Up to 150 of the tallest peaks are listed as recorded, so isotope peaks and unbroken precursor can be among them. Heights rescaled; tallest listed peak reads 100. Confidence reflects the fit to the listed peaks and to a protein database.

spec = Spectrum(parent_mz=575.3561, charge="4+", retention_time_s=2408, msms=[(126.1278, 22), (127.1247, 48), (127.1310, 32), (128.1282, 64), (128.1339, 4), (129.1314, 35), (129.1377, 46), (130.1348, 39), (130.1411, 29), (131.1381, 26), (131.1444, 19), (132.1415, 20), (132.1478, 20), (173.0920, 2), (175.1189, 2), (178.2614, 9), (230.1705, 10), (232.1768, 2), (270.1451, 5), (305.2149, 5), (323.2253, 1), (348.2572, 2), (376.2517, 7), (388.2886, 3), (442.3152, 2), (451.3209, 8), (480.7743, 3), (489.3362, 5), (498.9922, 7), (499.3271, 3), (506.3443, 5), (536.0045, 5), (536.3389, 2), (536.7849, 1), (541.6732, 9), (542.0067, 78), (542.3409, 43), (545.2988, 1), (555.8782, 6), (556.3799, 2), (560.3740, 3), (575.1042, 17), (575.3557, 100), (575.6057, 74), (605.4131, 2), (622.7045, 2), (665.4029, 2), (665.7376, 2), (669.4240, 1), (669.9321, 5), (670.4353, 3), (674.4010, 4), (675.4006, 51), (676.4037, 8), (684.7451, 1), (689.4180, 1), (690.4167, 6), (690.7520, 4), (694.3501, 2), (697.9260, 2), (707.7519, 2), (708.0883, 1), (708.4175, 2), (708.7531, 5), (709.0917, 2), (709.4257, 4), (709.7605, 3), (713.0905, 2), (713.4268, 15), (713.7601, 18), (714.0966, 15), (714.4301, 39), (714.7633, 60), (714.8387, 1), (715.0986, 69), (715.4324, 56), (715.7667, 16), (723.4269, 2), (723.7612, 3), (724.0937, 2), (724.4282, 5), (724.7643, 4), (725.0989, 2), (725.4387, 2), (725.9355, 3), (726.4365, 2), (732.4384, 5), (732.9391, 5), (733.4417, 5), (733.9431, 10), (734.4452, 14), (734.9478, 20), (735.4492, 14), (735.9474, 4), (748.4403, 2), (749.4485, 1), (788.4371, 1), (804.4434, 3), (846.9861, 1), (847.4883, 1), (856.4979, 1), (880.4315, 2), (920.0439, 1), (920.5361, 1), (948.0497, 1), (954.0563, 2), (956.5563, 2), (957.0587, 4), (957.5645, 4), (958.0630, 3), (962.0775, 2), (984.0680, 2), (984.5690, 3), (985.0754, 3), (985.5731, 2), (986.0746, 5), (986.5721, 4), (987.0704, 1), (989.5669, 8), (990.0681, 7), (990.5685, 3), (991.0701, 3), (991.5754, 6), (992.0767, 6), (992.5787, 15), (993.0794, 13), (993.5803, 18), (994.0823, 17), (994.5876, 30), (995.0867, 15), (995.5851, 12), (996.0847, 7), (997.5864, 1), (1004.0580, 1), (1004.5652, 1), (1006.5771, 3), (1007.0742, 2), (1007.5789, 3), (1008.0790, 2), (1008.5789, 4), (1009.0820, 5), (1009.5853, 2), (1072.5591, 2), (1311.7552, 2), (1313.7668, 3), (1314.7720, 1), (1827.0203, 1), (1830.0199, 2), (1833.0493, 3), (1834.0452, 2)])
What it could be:
1. (tmtpro)-ALADEREVVQK(tmtpro)K(tmtpro): 0.99
Modified residues: a TMTpro tag on the N-terminus, a TMTpro tag on K11 and a TMTpro tag on K12
Molecular formula: C83[13C]21H179N21[15N]6O29
Error: +2.8 ppm
Matched intensity: 53%
Cleavages seen: 11 of 11
From protein: Spectrin beta chain, erythrocytic (Sptb, P15508)
Location: 47-58
Stretches of unproven order: none
Peak annotations: reporter ion at 126.1278, reporter ion at 127.1247, reporter ion at 127.1310, reporter ion at 128.1282, reporter ion at 128.1339, reporter ion at 129.1314, reporter ion at 129.1377, reporter ion at 130.1348, reporter ion at 130.1411, reporter ion at 131.1381, reporter ion at 131.1444, reporter ion at 132.1415, reporter ion at 132.1478, cleaved tag at 305.2149, a1 at 348.2572, b1 at 376.2517, y2++ at 442.3152, y1 at 451.3209, b6++ at 480.7743, b2 at 489.3362, y7+++ at 498.9922, y7+++ isotope at 499.3271, y3++ at 506.3443, b7-NH3++ at 536.7849, y8+++ at 542.0067, y8+++ isotope at 542.3409, b7++ at 545.2988, y4++ at 555.8782, y4++ isotope at 556.3799, b3 at 560.3740, parent++++ at 575.3557, parent++++ isotope at 575.6057, y5++ at 605.4131, y6++ at 669.9321, y6++ isotope at 670.4353, b4 at 675.4006, b4 isotope at 676.4037, b5 at 804.4434, y11++ at 962.0775, b7-NH3 at 1072.5591

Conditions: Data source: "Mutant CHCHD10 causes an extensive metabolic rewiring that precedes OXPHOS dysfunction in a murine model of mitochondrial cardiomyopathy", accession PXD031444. The biological material was derived from Mus musculus. Experimental condition: material: heart. Digested with trypsin. Tandem mass spectra were obtained on Orbitrap Fusion Lumos by means of HCD fragmentation.